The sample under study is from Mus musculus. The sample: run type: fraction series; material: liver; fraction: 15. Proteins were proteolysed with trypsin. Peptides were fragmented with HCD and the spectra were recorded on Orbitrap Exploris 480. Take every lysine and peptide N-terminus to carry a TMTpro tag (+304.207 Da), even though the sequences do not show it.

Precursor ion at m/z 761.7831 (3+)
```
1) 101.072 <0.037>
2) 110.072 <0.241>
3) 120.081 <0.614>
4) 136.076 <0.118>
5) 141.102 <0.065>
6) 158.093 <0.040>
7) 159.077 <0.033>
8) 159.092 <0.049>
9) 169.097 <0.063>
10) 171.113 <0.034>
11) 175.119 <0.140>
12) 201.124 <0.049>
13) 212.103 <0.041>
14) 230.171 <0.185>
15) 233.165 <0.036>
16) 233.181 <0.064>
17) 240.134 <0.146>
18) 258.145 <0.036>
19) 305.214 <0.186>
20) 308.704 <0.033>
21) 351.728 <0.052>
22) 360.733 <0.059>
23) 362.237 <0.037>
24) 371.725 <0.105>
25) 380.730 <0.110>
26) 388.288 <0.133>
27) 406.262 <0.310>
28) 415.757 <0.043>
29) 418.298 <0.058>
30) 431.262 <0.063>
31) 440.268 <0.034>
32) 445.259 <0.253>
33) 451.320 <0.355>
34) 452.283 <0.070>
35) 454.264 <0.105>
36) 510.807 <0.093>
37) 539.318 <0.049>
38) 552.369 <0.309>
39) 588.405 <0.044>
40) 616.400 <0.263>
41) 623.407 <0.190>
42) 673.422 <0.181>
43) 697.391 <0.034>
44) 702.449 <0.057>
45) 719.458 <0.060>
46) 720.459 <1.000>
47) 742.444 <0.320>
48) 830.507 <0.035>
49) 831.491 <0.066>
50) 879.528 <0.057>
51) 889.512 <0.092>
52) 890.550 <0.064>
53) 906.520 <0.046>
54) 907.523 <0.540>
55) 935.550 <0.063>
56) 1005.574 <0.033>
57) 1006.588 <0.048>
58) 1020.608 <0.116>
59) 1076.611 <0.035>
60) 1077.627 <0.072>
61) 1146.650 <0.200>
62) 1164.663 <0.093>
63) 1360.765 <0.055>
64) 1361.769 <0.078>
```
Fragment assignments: 101.072: immonium Q, 120.081: immonium F, 141.102: int PA-28, 159.077: int AS, 169.097: int PA, 171.113: int IG, 201.124: int SL, 240.134: int IGS-18, 258.145: int IGS, 305.214: intact tag, 351.728: y4-18^2+, 360.733: y4^2+, 406.262: b1, 415.757: y5-18^2+, 451.320: y1, 552.369: y2, 588.405: a3, 616.400: b3, 623.407: y3, 673.422: b4, 702.449: y4-18, 720.459: y4, 742.444: b5-18, 830.507: y5-18, 831.491: y5-17, 879.528: a6, 889.512: b6-18, 907.523: b6, 935.550: y6, 1006.588: y7, 1020.608: b7, 1077.627: b8, 1146.650: b9-18, 1164.663: b9
Proposed peptide: TPIGSFLGSLASQPATK - 99%
Matched intensity: 70% | Backbone bonds with an ion: 13 of 16 | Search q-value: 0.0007 | Protein: Acetyl-CoA acetyltransferase, mitochondrial (Acat1, Q8QZT1) | Residues: 47-63 | Organism: Mus musculus | Neutral mass: 2282.327 Da | Order not fixed by the main ion series: P2-I3, S5-F6, S12-Q13